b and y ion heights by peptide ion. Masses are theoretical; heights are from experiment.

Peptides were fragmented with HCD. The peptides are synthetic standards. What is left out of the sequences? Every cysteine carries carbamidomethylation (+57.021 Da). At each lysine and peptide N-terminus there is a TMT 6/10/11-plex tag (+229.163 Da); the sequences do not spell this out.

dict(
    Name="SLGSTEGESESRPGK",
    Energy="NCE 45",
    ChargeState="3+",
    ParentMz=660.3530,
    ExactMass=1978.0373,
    peak_mz=np.array([265.679,317.202,343.729,376.276,387.245,430.286,433.297,451.766,487.308,495.283,530.350,574.340,588.315,652.836,675.387,703.360,725.355,746.876,773.483,775.386,802.392,804.430,831.928,861.452,989.558,990.494,1077.526,1118.600,1175.622,1206.569,1293.601,1304.664,1405.712,1492.744,1549.766]),
    rel=np.array([130,539,20,250,220,190,280,10,230,100,999,210,80,20,160,20,20,20,60,40,10,150,30,140,40,100,30,10,60,20,10,30,20,20,30]),
    assignment=["y3^2","b1","y4^2","y1","y5^2","b2","y2","y6^2","b3","y7^2","y3","b4","y9^2","y10^2","b5","y11^2","b12^2","y12^2","y5","y13^2","b14^2","b6","y14^2","b7","y7","b8","b9","y8","y9","b10","b11","y10","y11","y12","y13"]
)

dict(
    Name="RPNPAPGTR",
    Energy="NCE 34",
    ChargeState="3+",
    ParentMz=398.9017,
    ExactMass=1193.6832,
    peak_mz=np.array([175.119,193.639,215.624,276.167,299.187,333.188,347.714,383.232,386.271,405.217,430.241,431.758,460.269,501.278,510.793,597.367,598.331,712.374,765.457,809.426,919.531]),
    rel=np.array([300,70,80,20,130,40,120,370,30,20,999,70,300,100,130,20,220,20,30,90,20]),
    assignment=["y1","b1^2","y4^2","y2","b3^2","y3","b4^2","b5^2","b1","y8^2","y4","b6^2","b7^2","y5","b8^2","b3","y6","y7","b5","y8","b7"]
)

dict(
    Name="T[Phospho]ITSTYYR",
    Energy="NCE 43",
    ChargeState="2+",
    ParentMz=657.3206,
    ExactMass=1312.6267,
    peak_mz=np.array([175.119,338.182,411.184,501.246,602.293,689.325,790.373,903.457]),
    rel=np.array([999,160,120,100,110,200,370,190]),
    assignment=["y1","y2","b1","y3","y4","y5","y6","y7"]
)

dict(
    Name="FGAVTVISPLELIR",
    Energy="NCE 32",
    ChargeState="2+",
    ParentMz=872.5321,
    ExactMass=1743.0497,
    peak_mz=np.array([175.119,288.203,377.239,401.287,434.260,505.297,530.330,604.366,705.413,740.466,804.482,827.499,917.566,940.583,1004.598,1039.651,1140.699,1214.735,1239.767,1310.804,1343.777,1367.826,1456.861,1569.945]),
    rel=np.array([629,60,719,380,320,819,30,969,529,250,639,529,809,649,729,420,999,80,519,210,270,749,120,180]),
    assignment=["y1","y2","b1","y3","b2","b3","y4","b4","b5","y6","b6","y7","b7","y8","b8","y9","y10","b10","y11","y12","b11","y13","b12","b13"]
)

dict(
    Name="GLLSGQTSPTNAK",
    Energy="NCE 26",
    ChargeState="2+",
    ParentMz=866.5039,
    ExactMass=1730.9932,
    peak_mz=np.array([287.192,376.276,400.276,447.313,513.360,561.356,600.392,657.413,662.403,666.870,723.412,759.456,785.472,846.488,886.520,947.536,973.552,1075.594,1132.616,1171.652,1219.648,1285.695,1332.732,1356.732,1445.816]),
    rel=np.array([212,646,681,341,905,223,552,200,47,12,24,999,458,482,353,388,564,94,270,59,411,106,212,141,35]),
    assignment=["b1","y1","b2","y2","b3","y3","b4","b5","y4","y11^2","y12^2","y5","b6","y6","b7","y7","b8","y8","y9","b10","y10","b11","y11","b12","y12"]
)

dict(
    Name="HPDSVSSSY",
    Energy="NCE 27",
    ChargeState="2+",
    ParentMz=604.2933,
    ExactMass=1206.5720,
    peak_mz=np.array([182.081,269.113,333.674,356.145,367.229,383.208,426.724,470.240,579.309,666.341,765.409,852.441,939.473]),
    rel=np.array([543,934,380,293,630,543,901,326,261,315,999,912,662]),
    assignment=["y1","y2","b4^2","y3","b1","b5^2","b6^2","b7^2","b3","b4","b5","b6","b7"]
)